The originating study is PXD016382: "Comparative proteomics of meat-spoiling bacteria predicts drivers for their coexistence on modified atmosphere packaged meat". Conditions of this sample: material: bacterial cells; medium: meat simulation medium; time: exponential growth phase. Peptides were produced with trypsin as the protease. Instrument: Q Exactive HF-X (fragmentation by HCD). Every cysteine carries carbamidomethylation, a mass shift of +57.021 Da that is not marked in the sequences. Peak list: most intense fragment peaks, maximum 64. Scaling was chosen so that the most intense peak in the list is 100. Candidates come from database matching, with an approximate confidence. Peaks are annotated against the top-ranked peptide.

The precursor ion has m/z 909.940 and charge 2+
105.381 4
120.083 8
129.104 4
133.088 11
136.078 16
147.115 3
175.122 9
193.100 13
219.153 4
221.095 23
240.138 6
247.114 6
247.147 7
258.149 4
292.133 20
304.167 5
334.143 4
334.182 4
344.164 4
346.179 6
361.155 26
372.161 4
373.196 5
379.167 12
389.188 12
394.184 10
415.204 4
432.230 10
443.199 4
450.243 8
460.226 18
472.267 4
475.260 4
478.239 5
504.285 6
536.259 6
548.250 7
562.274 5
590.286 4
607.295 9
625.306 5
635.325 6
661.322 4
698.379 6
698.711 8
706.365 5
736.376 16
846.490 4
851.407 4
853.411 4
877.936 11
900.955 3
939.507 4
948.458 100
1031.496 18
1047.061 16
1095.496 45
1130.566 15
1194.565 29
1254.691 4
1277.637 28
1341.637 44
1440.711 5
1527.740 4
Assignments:
immonium F	120.083
immonium Y	136.078
y1	175.122
a2	193.100
int. VF-CO	219.153
b2	221.095
int. ASV-H2O	240.138
int. VM(ox)	247.114
int. VF	247.147
int. ASV	258.149
b3	292.133
y2	304.167
int. SVF	334.182
b4-H2O	361.155
b4	379.167
int. FVM(ox)	394.184
a5	450.243
b5-H2O	460.226
b5	478.239
y4	504.285
y9++	548.250
b6-H2O	607.295
b6	625.306
y5	635.325
b7-H2O	706.365
y6	736.376
y7	851.407
b8-H2O	853.411
precursor-CH4SO++	877.936
y8	948.458
y9-CH4SO	1031.496
y9	1095.496
y10-CH4SO	1130.566
y10	1194.565
y11-CH4SO	1277.637
y11	1341.637
y12	1440.711
y13	1527.740
Putative peptide: GYASVFVM(ox)PDTMSIER
Est. probability: 99%
Could also be: none in contention
Calculated mass: 1817.8328 Da
Share of listed intensity explained: 80%
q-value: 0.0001
From protein: Cysteine synthase (cysK, A0A2X0PVX8)
Position in protein: 87-102
Stretches of unproven order: G1-Y2, S13-I14